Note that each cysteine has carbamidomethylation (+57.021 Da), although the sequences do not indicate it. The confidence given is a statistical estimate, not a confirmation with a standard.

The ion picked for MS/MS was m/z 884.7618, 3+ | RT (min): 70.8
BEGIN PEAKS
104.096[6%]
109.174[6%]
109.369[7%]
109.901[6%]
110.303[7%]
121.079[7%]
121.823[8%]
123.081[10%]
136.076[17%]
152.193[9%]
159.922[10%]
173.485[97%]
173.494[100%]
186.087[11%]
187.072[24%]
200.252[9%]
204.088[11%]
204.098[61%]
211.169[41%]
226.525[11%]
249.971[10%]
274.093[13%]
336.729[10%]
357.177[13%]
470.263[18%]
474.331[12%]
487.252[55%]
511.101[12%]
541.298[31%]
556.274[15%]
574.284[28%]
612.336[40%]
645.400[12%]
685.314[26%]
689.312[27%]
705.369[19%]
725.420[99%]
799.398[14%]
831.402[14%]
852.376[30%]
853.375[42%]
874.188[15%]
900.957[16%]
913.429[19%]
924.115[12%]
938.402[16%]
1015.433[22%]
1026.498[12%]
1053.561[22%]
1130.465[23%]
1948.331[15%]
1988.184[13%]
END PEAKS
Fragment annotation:
  136.08 imm(Y)
  186.09 y2-18
  187.07 y2-17
  204.10 y2
  357.18 b3
  470.26 b4
  487.25 y5
  541.30 b5
  556.27 y6-18
  574.28 y6
  612.34 b6
  689.31 y7
  725.42 b7
  852.38 y8
  1015.43 y9
  1053.56 b10
  1130.47 y10
Candidate sequences:
1. VEQIAAIAQELNELDYYDSPSVNA (confident)
Modified residues: none | Mass error: +1.2 ppm | Share of listed intensity explained: 45% | Bonds covered: 13 of 23 | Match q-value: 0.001 | Protein's organism: Homo sapiens | Measured neutral mass: 2651.264 Da | Specificity: one end was not made by the enzyme

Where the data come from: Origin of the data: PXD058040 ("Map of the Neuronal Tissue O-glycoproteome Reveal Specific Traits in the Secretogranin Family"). Sample from Homo sapiens. The study maps GalNAc-type O-glycosylation and glycosaminoglycan (GAG) attachment sites on neuronal proteins. These runs analyse GAG-glycopeptides from the secretome of wild-type SH-SY5Y neuroblastoma cells, used to identify GAG attachment sites, for example on Chromogranin A. Recorded for this sample: strain: SH-SY5Y; material: conditioned culture medium (secretome); genotype: wild type; medium: serum-free RPMI. Digestion enzyme: trypsin. Instrument: Orbitrap Fusion, HCD.